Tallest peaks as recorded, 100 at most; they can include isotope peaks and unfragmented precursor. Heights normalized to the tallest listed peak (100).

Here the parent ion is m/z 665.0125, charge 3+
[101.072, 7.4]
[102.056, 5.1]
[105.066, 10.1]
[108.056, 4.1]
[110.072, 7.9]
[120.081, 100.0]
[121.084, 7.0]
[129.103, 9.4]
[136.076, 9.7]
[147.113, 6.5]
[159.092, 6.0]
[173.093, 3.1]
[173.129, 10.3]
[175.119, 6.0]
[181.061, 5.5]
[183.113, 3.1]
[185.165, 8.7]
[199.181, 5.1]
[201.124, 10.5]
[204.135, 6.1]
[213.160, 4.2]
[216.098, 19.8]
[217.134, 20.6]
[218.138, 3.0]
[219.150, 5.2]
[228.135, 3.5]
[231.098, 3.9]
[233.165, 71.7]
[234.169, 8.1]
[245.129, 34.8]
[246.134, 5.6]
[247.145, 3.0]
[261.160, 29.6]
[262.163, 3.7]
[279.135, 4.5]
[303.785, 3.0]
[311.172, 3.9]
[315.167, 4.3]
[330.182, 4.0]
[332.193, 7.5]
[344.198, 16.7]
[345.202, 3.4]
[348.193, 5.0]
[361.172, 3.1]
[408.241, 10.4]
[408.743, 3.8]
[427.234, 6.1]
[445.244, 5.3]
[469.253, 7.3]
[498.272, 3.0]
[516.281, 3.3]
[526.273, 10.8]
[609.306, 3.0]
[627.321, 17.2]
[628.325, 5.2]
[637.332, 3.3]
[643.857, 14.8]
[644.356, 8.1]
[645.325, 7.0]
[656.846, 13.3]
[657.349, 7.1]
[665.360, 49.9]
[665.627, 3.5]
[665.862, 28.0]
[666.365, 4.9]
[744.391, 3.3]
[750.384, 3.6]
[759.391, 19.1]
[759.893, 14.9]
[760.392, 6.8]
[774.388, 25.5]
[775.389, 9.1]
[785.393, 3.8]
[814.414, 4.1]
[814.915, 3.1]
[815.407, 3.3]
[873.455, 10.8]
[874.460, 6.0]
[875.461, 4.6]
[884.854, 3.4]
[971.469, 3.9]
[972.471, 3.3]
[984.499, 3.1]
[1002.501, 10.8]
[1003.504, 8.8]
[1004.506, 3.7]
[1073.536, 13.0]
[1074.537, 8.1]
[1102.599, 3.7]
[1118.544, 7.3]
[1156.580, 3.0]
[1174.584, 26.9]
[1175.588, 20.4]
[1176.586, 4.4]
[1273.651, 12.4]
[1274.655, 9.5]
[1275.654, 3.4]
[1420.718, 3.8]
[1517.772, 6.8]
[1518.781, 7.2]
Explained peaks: 101.072 is imm Q | 102.056 is imm E | 110.072 is imm H | 120.081 is imm F | 121.084 is imm F M+1 | 129.103 is y1-H2O | 147.113 is y1 | 173.093 is internal TA | 173.129 is internal LS-CO | 183.113 is internal LS-H2O | 201.124 is internal LS | 204.135 is y2 | 216.098 is internal SQ | 217.134 is internal PF-CO | 218.138 is internal PF-CO M+1 | 219.150 is internal FV-CO | 233.165 is a2 | 234.169 is a2 M+1 | 245.129 is internal PF | 246.134 is internal PF M+1 | 247.145 is internal FV | 261.160 is b2 | 262.163 is b2 M+1 | 315.167 is y3-NH3 | 330.182 is b3-H2O | 332.193 is y3 | 344.198 is internal PFV | 345.202 is internal PFV M+1 | 348.193 is b3 | 445.244 is internal PFVT | 469.253 is y4 | 516.281 is internal PFVTA | 526.273 is y5 | 609.306 is y6-H2O | 627.321 is y6 | 628.325 is y6 M+1 | 637.332 is y12++ | 645.325 is internal PFVTAE | 750.384 is y14-H2O++ | 759.391 is y14++ | 759.893 is y14++ M+1 | 760.392 is y14++ M+2 | 774.388 is y7 | 775.389 is y7 M+1 | 814.414 is y15-H2O++ | 814.915 is y15-H2O++ M+1 | 873.455 is y8 | 874.460 is y8 M+1 | 875.461 is y8 M+2 | 984.499 is y9-H2O | 1002.501 is y9 | 1003.504 is y9 M+1 | 1004.506 is y9 M+2 | 1073.536 is y10 | 1074.537 is y10 M+1 | 1156.580 is y11-H2O | 1174.584 is y11 | 1175.588 is y11 M+1 | 1176.586 is y11 M+2 | 1273.651 is y12 | 1274.655 is y12 M+1 | 1275.654 is y12 M+2 | 1420.718 is y13 | 1517.772 is y14 | 1518.781 is y14 M+1
Candidates, best first: {"FLSQPFVTAEVFTGHQGK": "99%"}
Intensity explained: 73%
Source protein: ATP synthase subunit beta (LOC116305101, A0A6P8IV21)
Stretches of unproven order: F1-L2

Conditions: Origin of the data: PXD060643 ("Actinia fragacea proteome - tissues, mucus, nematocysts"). Sample from Actinia fragacea. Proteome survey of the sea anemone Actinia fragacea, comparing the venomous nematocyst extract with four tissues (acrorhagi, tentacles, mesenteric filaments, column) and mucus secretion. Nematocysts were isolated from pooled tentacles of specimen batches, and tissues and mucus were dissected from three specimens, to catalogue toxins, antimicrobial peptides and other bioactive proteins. Experimental condition: extract: SDT buffer protein extract, trypsin digest. Cleavage enzyme: trypsin. For these measurements the instrument was Q Exactive HF and fragmentation was done by HCD.